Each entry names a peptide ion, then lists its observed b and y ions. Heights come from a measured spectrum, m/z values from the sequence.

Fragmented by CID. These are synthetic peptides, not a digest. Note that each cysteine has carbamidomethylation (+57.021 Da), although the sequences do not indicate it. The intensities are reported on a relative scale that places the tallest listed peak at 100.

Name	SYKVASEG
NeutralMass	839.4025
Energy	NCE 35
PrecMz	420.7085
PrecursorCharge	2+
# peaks
590.314, Intensität 100.0 y6+
383.193, Intensität 80.0 b7++
251.103, Intensität 38.0 b2+
549.303, Intensität 37.0 b5+
292.114, Intensität 26.0 y3+
462.219, Intensität 14.0 y5+
636.335, Intensität 14.0 b6+
379.198, Intensität 7.0 b3+
478.266, Intensität 7.0 b4+
363.151, Intensität 6.0 y4+
765.378, Intensität 6.0 b7+
205.082, Intensität 5.0 y2+
377.193, Intensität 5.0 y7++
318.671, Intensität 2.0 b6++
753.378, Intensität 2.0 y7+

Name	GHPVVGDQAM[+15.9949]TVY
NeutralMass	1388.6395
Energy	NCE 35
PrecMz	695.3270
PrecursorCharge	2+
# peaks
604.790, Intensität 100.0 b12++
555.256, Intensität 9.0 b11++
547.299, Intensität 5.0 b6+
490.277, Intensität 4.0 b5+
1008.457, Intensität 4.0 b10+
662.326, Intensität 3.0 b7+
1109.504, Intensität 3.0 b11+
391.209, Intensität 2.0 b4+
600.270, Intensität 2.0 y5+
861.421, Intensität 2.0 b9+
900.377, Intensität 2.0 y8+
999.445, Intensität 2.0 y9+
504.732, Intensität 1.0 b10++
529.233, Intensität 1.0 y4+
666.816, Intensität 1.0 y12++
790.384, Intensität 1.0 b8+

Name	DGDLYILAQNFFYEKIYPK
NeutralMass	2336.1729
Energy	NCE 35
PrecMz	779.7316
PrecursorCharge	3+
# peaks
969.014, Intensität 100.0 y15++
887.482, Intensität 93.0 y14++
830.940, Intensität 62.0 y13++
1025.556, Intensität 20.0 y16++
564.230, Intensität 15.0 b5+
677.314, Intensität 13.0 b6+
674.850, Intensität 10.0 y10++
288.083, Intensität 9.0 b3+
738.880, Intensität 9.0 y11++
401.167, Intensität 6.0 b4+
1083.069, Intensität 5.0 y17++
861.435, Intensität 4.0 b8+
470.761, Intensität 3.0 y7++
544.295, Intensität 3.0 y8++
790.398, Intensität 3.0 b7+
407.229, Intensität 2.0 y3+
520.313, Intensität 2.0 y4+
648.408, Intensität 2.0 y5+
1087.582, Intensität 2.0 y8+
244.166, Intensität 1.0 y2+
940.514, Intensität 1.0 y7+
989.494, Intensität 1.0 b9+

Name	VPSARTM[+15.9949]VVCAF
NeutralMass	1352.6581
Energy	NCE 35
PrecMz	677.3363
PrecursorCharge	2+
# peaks
957.519, Intensität 100.0 b9+
594.797, Intensität 59.0 b11++
858.450, Intensität 57.0 b8+
627.802, Intensität 50.0 y11++
559.278, Intensität 48.0 b10++
595.291, Intensität 39.0 y5+
397.154, Intensität 37.0 y3+
759.382, Intensität 22.0 b7+
429.729, Intensität 18.0 b8++
496.222, Intensität 16.0 y4+
1117.549, Intensität 13.0 b10+
500.241, Intensität 11.0 y8++
1157.544, Intensität 10.0 y10+
479.263, Intensität 8.0 b9++
511.299, Intensität 8.0 b5+
380.195, Intensität 7.0 b7++
237.123, Intensität 5.0 y2+
612.346, Intensität 5.0 b6+
999.475, Intensität 5.0 y8+
1070.512, Intensität 5.0 y9+
1188.586, Intensität 4.0 b11+
535.760, Intensität 3.0 y9++
843.374, Intensität 3.0 y7+
284.160, Intensität 2.0 b3+
579.276, Intensität 2.0 y10++
742.326, Intensität 2.0 y6+

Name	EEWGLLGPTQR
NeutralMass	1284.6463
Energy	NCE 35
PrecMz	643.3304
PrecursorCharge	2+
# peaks
558.299, Intensität 100.0 y5+
671.383, Intensität 39.0 y6+
728.361, Intensität 33.0 b6+
501.278, Intensität 28.0 y4+
514.288, Intensität 25.0 y9++
785.383, Intensität 14.0 b7+
615.277, Intensität 13.0 b5+
841.489, Intensität 10.0 y8+
502.193, Intensität 6.0 b4+
784.468, Intensität 5.0 y7+
1027.568, Intensität 5.0 y9+
445.172, Intensität 2.0 b3+
1111.542, Intensität 2.0 b10+
259.092, Intensität 1.0 b2+

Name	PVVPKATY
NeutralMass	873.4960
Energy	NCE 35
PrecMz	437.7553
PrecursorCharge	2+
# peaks
579.314, Intensität 100.0 y5+
678.382, Intensität 97.0 y6+
197.128, Intensität 66.0 b2+
296.197, Intensität 43.0 b3+
182.081, Intensität 32.0 y1+
693.429, Intensität 20.0 b7+
347.218, Intensität 13.0 b7++
777.451, Intensität 9.0 y7+
283.129, Intensität 5.0 y2+
592.382, Intensität 5.0 b6+
482.261, Intensität 4.0 y4+
393.250, Intensität 3.0 b4+
339.695, Intensität 2.0 y6++
521.345, Intensität 2.0 b5+
290.160, Intensität 1.0 y5++
354.166, Intensität 1.0 y3+

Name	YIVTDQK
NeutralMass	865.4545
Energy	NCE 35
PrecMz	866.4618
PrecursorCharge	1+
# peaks
590.314, Intensität 100.0 y5+
491.246, Intensität 93.0 y4+
275.171, Intensität 36.0 y2+
592.298, Intensität 25.0 b5+
390.198, Intensität 24.0 y3+
720.356, Intensität 22.0 b6+
277.155, Intensität 16.0 b2+
376.223, Intensität 16.0 b3+
477.271, Intensität 8.0 b4+
703.398, Intensität 5.0 y6+

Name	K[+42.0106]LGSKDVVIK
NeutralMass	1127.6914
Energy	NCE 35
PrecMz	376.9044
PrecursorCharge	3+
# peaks
423.258, Intensität 100.0 y8++
359.265, Intensität 39.0 y3+
479.800, Intensität 29.0 y9++
458.334, Intensität 17.0 y4+
284.197, Intensität 15.0 b2+
336.190, Intensität 13.0 b6++
573.361, Intensität 12.0 y5+
147.113, Intensität 11.0 y1+
260.197, Intensität 9.0 y2+
142.602, Intensität 7.0 b2++
491.800, Intensität 7.0 b9++
278.676, Intensität 6.0 b5++
341.218, Intensität 6.0 b3+
351.231, Intensität 6.0 y6++
385.724, Intensität 6.0 b7++
869.509, Intensität 6.0 b8+
428.250, Intensität 5.0 b4+
435.258, Intensität 5.0 b8++
214.629, Intensität 4.0 b4++
229.670, Intensität 4.0 y4++
394.747, Intensität 4.0 y7++
556.345, Intensität 4.0 b5+
671.372, Intensität 4.0 b6+
287.184, Intensität 3.0 y5++
770.441, Intensität 3.0 b7+
171.113, Intensität 2.0 b3++
130.602, Intensität 1.0 y2++
180.136, Intensität 1.0 y3++